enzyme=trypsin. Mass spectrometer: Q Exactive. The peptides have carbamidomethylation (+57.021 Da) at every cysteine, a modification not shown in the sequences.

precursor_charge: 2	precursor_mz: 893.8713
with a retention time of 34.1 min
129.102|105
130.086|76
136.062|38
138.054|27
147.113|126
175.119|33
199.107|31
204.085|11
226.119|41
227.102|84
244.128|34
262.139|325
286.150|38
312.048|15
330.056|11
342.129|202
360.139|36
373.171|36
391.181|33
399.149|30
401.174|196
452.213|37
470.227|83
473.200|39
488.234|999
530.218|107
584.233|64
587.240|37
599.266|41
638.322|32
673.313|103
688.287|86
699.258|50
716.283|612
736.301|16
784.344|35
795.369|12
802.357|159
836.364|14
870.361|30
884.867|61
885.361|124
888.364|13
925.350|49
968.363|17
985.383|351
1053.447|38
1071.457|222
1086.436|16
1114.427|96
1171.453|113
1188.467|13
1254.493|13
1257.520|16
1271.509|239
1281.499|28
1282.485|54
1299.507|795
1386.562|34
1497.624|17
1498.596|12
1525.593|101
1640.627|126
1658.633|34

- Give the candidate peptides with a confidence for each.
  REDEGEPGDEGQPEDK
Chance of being right: 99%

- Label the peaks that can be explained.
  129.102 (y_1-H2O); 130.086 (y_1-NH3); 147.113 (y_1); 199.107 (int. EP-CO); 226.119 (int. QP); 227.102 (int. EP); 244.128 (y_2-H2O); 262.139 (y_2); 286.150 (b_2); 342.129 (int. PED); 373.171 (y_3-H2O); 391.181 (y_3); 399.149 (int. EPGD); 401.174 (b_3); 470.227 (y_4-H2O); 488.234 (y_4); 530.218 (b_4); 584.233 (int. PGDEGQ); 587.240 (b_5); 599.266 (y_5-NH3); 673.313 (y_6); 688.287 (a_6); 699.258 (b_6-NH3); 716.283 (b_6); 784.344 (y_7-H2O); 802.357 (y_7); 870.361 (b_8); 884.867 (precursor-H2O^2+); 885.361 (precursor-NH3^2+); 968.363 (b_9-NH3); 985.383 (b_9); 1053.447 (y_10-H2O); 1071.457 (y_10); 1086.436 (a_10); 1114.427 (b_10); 1171.453 (b_11); 1257.520 (y_12); 1271.509 (a_12); 1281.499 (b_12-H2O); 1282.485 (b_12-NH3); 1299.507 (b_12); 1386.562 (y_13); 1525.593 (b_14); 1640.627 (b_15)